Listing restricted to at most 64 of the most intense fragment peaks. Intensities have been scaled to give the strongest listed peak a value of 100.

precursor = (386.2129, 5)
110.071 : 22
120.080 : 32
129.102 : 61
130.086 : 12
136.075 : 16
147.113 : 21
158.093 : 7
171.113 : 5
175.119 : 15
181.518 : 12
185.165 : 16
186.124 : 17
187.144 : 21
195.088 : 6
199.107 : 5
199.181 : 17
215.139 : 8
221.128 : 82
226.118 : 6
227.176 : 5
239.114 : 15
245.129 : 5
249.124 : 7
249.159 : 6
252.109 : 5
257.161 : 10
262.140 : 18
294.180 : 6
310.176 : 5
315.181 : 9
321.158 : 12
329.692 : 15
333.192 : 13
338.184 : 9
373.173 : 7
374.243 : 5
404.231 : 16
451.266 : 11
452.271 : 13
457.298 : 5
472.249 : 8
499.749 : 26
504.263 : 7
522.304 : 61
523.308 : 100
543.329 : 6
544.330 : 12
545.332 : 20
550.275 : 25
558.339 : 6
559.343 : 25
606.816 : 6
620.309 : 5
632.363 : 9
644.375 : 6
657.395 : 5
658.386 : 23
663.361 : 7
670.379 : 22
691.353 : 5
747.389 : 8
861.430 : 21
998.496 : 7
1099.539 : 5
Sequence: AGKFPTLITHNDKLEDK
Match confidence: almost certain
Calculated monoisotopic mass: 1926.0211 Da
Precursor mass error: +3.6 ppm
Matched intensity: 33%
Bonds covered: 12 of 16
Protein: Ribosomal protein (RPL10A, A0A125YJN7)
Residues: 130-146
Organism: Toxoplasma gondii
Neutral mass: 1926.028 Da
Fragment matches: 129.102 (y1-18) | 120.080 (b3-18(2+)) | 499.749 (y8(2+)) | 550.275 (y9(2+)) | 110.071 (H immonium) | 147.113 (y1) | 861.430 (y7) | 262.140 (y2) | 404.231 (b4) | 333.192 (GKF internal) | 130.086 (y1-17) | 257.161 (b3) | 632.363 (y5) | 747.389 (y6) | 373.173 (y3-18) | 998.496 (y8) | 504.263 (y4) | 663.361 (y11(2+)) | 606.816 (y10(2+)) | 1099.539 (y9)

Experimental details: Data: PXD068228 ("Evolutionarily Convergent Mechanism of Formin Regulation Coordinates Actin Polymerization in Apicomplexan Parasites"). Biological source: Toxoplasma gondii ME49. The sample: strain: ME49; extract: in-gel tryptic digest. Digestion: trypsin. What were the spectra measured on? Orbitrap Eclipse.